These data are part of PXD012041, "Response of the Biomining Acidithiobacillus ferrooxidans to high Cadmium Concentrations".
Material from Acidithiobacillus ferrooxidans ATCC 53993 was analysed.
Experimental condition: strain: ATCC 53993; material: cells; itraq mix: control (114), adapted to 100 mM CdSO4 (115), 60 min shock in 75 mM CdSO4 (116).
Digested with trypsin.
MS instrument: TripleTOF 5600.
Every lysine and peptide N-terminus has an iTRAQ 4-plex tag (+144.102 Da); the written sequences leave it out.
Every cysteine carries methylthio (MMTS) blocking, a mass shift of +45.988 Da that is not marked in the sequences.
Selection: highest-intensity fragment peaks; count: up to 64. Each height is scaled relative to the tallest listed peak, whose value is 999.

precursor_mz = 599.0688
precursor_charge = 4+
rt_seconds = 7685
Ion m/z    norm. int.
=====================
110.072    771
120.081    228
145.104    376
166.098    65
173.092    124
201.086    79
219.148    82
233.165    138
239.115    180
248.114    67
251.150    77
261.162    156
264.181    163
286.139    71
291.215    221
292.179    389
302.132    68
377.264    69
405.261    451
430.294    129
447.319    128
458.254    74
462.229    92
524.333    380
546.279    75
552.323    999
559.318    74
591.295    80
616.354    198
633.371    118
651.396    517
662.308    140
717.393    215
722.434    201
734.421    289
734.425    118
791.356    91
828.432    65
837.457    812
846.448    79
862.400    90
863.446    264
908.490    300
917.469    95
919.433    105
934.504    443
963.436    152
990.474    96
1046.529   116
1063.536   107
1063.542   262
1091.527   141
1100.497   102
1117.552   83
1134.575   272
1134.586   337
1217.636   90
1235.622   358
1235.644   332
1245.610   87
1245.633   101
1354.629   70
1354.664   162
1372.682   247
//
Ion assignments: b3 at 552.323 | b6 at 837.457 | imm(H) at 110.072 | b4 at 651.396 | b2 at 405.261 | y7 at 934.504 | b1 at 292.179 | a3 at 524.333 | y9 at 1134.586 | y10 at 1235.644 | b7 at 908.490 | y15-NH3^2+ at 863.446 | y8 at 1063.542 | y11 at 1372.682 | imm(F) at 120.081 | y1 at 291.215 | y5-NH3 at 717.393 | b5 at 722.434 | y4-NH3 at 616.354 | internal HT at 239.115 | a1 at 264.181 | y11-H2O at 1354.664 | y2-NH3 at 430.294 | y2 at 447.319 | internal TA at 173.092 | y5 at 734.425 | y4 at 633.371 | y8-NH3 at 1046.529 | y7-NH3 at 917.469 | y10-H2O at 1217.636 | y9-NH3 at 1117.552 | internal AE at 201.086 | y6-NH3 at 846.448 | internal IH at 251.150 | internal VAD at 286.139 | a2 at 377.264 | internal TAE at 302.132
Likeliest peptide: FLFVADAIHTAEAETGERK
Confidence in the match: 99%
Mods: only the fixed ones; Molecular formula: C102[13C]6H169N27[15N]2O32; Precursor mass error: -7.1 ppm; Share of listed intensity explained: 73%; Backbone bonds with an ion: 16 of 18; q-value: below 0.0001; Order not shown by the fragments: A13-E14, G16-E17